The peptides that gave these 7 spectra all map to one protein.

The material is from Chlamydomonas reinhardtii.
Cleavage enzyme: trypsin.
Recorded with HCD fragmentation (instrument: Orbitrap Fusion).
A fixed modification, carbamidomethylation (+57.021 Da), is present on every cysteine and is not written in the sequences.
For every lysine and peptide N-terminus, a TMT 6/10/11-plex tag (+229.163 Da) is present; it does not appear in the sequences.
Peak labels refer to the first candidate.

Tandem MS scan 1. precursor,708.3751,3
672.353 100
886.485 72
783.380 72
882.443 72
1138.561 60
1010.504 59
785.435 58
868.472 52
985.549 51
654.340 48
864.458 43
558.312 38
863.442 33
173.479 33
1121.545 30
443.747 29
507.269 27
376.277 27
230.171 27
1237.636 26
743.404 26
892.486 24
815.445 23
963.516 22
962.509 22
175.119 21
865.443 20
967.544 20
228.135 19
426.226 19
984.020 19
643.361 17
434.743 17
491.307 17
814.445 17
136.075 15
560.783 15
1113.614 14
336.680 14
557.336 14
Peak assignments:
175.119,y1 +R
507.269,y4 +FNA
654.340,y5 +F
783.380,y6 +E
882.443,y7 +V
1010.504,y8 +Q
1138.561,y9 +Q
1237.636,y10 +V
558.312,b3 +EAQ
672.353,b4 +N
785.435,b5 +L
886.485,b6 +T
985.549,b7 +V
1113.614,b8 +Q
1121.545,y9-NH3
560.783,y9-H2O 2+
868.472,b6-H2O
967.544,b7-H2O
228.135,int NL
230.171,cleaved tag
Interpretation: EAQNLTVQQVEFFNAR
Probability: 0.99

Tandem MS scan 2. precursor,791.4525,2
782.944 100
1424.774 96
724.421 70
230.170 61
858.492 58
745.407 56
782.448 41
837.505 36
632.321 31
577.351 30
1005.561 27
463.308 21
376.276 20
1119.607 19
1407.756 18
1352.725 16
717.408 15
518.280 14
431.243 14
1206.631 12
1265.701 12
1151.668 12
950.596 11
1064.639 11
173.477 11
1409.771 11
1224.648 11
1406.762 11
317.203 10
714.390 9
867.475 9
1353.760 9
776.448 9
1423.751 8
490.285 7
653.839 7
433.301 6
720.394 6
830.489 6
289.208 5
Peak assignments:
376.276,y1 +K
463.308,y2 +S
577.351,y3 +N
724.421,y4 +F
837.505,y5 +I
950.596,y6 +L
1064.639,y7 +N
1151.668,y8 +S
1265.701,y9 +N
317.203,b1 +S
431.243,b2 +N
518.280,b3 +S
632.321,b4 +N
745.407,b5 +L
858.492,b6 +I
1005.561,b7 +F
1119.607,b8 +N
1206.631,b9 +S
289.208,a1
490.285,a3
717.408,a5
782.448,p-H2O 2+
782.944,p-NH3 2+
230.170,cleaved tag
Interpretation: SNSNLIFNSK
Probability: 0.99

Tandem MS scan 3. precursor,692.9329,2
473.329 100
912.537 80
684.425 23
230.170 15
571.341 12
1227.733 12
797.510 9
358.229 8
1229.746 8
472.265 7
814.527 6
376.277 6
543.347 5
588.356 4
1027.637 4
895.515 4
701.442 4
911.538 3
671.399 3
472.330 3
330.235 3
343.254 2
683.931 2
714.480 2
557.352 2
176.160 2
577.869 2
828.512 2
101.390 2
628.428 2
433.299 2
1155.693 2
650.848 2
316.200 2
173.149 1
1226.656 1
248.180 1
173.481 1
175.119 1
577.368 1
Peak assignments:
376.277,y1 +K
473.329,y2 +P
588.356,y3 +D
701.442,y4 +L
814.527,y5 +L
1027.637,y7 +NV
358.229,b1 +Q
571.341,b3 +NV
684.425,b4 +L
797.510,b5 +L
912.537,b6 +D
895.515,b6-NH3
330.235,a1
543.347,a3
683.931,p-H2O 2+
230.170,cleaved tag
Interpretation: QNVLLDPK
Probability: 0.99

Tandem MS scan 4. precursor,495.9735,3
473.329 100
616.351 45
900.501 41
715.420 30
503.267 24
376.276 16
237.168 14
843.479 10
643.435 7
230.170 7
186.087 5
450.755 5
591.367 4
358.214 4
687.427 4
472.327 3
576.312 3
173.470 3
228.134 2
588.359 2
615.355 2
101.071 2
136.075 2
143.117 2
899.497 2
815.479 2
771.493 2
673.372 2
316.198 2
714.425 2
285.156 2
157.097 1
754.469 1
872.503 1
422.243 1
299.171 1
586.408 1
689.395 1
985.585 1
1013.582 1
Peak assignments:
376.276,y1 +K
473.329,y2 +P
237.168,y2 2+
586.408,y3 +I
643.435,y4 +G
771.493,y5 +Q
503.267,b3 +TGD
616.351,b4 +I
715.420,b5 +V
843.479,b6 +Q
900.501,b7 +G
1013.582,b8 +I
754.469,y5-NH3
588.359,a4
687.427,a5
815.479,a6
872.503,a7
985.585,a8
186.087,int QG
228.134,int VQ
285.156,int VQG
299.171,int QGI
101.071,Q immonium
230.170,cleaved tag
Interpretation: TGDIVQGIPK
Probability: 0.99

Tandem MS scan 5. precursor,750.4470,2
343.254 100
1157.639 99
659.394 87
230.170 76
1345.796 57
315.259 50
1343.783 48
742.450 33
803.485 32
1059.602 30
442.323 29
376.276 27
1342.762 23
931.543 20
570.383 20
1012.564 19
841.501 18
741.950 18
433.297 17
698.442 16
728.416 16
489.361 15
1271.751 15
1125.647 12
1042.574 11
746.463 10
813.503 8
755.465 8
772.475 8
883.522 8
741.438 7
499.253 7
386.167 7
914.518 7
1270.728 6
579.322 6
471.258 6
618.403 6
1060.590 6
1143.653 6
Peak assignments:
376.276,y1 +K
433.297,y2 +G
659.394,y4 +PE
772.475,y5 +I
1060.590,y8 +SSN
1157.639,y9 +P
579.322,y9 2+
343.254,b1 +I
728.416,b5
841.501,b6 +I
1042.574,y8-H2O
315.259,a1
813.503,a6
741.438,p-H2O 2+
386.167,int PSSN
499.253,int PSSNI
230.170,cleaved tag
Interpretation: IPSSNIPEGK
Probability: 0.99
Probable second peptide in the scan: LVQQGGAELK (2+), giving b2 442.323, y2 489.361, b3 570.383, y3 618.403, b4 698.442, y5 746.463, b5 755.465, y6 803.485, b7 883.522, y7 931.543, b8 1012.564, y8 1059.602, b9 1125.647

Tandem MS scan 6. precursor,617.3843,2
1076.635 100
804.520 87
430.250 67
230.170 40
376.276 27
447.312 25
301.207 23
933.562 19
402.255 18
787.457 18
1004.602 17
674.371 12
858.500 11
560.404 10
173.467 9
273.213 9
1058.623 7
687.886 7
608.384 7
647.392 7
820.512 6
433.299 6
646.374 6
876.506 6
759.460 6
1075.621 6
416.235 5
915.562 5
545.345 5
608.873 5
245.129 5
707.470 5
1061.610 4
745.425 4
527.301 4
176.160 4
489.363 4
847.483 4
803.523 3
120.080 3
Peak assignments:
376.276,y1 +K
447.312,y2 +A
560.404,y3 +I
707.470,y4 +F
804.520,y5 +P
933.562,y6 +E
301.207,b1 +A
430.250,b2 +E
527.301,b3 +P
674.371,b4 +F
787.457,b5 +I
858.500,b6 +A
273.213,a1
402.255,a2
646.374,a4
759.460,a5
608.384,p-H2O 2+
608.873,p-NH3 2+
245.129,int PF
120.080,F immonium
230.170,cleaved tag
Interpretation: AEPFIAK
Probability: 0.99

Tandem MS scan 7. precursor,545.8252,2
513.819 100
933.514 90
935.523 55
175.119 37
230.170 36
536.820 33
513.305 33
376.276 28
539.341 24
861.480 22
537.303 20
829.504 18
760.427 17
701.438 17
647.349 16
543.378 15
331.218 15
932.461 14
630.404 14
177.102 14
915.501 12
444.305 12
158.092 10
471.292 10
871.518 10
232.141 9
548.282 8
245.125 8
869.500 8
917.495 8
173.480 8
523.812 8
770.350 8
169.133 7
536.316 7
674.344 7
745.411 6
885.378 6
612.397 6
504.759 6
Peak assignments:
175.119,y1 +R
548.282,y5
647.349,y6 +V
760.427,y7 +I
331.218,b1 +T
444.305,b2 +I
543.378,b3 +V
630.404,b4 +S
701.438,b5 +A
829.504,b6 +Q
158.092,y1-NH3
245.125,y2-NH3
612.397,b4-H2O
536.820,p-H2O 2+
537.303,p-NH3 2+
230.170,cleaved tag
Interpretation: TIVSAQSR
Probability: 0.99

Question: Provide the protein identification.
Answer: DNA-directed RNA polymerase subunit beta'' (rpoC2, Q7PCJ6).